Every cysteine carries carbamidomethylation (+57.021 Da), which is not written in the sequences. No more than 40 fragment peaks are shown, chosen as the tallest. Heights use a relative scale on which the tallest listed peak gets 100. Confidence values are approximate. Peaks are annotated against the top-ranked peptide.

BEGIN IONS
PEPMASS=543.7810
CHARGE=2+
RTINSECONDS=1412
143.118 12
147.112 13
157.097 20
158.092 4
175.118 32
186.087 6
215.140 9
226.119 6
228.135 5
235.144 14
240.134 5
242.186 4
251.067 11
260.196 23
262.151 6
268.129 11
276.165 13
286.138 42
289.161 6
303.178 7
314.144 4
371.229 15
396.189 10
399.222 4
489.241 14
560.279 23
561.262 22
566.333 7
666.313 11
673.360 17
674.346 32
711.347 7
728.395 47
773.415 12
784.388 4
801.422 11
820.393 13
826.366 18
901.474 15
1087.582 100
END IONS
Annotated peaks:
  175.118 y1 +R
  303.178 y2 +Q
  561.262 y4 +EE
  674.346 y5 +I
  773.415 y6 +V
  901.474 y7 +Q
  186.087 b2 +GQ
  314.144 b3 +Q
  784.388 b7
  396.189 b4-17
  158.092 a2
Likeliest peptide: GQQVIEEQR
Confidence: confident, 99%
Monoisotopic mass: 1085.5465 Da
Mass error: +0.8 ppm
Backbone bonds with an ion: 6 of 8
Taxon: Homo sapiens
Observed mass: 1085.547 Da

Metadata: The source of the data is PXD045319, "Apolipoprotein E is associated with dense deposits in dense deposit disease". Sample: Homo sapiens. The sample: material: laser-microdissected glomeruli (FFPE kidney biopsy); clinical group: dense deposit disease. Proteolytic enzyme: trypsin.